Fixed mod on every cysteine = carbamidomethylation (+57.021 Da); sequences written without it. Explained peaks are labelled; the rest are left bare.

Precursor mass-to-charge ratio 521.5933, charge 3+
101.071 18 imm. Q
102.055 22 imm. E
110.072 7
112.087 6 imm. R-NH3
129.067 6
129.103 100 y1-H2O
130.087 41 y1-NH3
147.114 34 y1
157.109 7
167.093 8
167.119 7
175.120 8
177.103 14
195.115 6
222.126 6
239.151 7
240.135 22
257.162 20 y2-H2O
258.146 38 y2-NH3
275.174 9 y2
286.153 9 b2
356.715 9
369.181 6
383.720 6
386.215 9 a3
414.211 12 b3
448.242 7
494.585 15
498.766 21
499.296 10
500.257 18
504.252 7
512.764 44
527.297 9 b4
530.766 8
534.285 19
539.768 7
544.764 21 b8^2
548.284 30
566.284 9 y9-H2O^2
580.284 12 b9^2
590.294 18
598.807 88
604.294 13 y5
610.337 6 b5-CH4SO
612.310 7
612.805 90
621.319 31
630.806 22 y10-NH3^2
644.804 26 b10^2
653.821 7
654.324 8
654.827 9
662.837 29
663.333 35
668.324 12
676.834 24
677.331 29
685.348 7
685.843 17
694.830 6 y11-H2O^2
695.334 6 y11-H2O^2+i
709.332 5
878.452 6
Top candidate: REQLM[Oxidation]REEAEQK, 0.99
Molecular formula: C62H107N21O24S
Bond coverage: 8 of 11
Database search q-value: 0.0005
Protein: Caprin-1 (CAPRIN1, Q14444)
Position in protein: 133-144
Protein's organism: Homo sapiens
Observed mass: 1561.758 Da
Residues the ladder does not order: R1-E2, M5-E7

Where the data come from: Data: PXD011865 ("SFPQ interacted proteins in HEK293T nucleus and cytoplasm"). The sample was sourced from Homo sapiens. Sample details: strain: HEK293T; material: cytoplasmic fraction; extract: anti-SFPQ immunoprecipitation. Proteins were cut into peptides with trypsin. Tandem mass spectra were obtained on LTQ Orbitrap Elite by means of HCD fragmentation.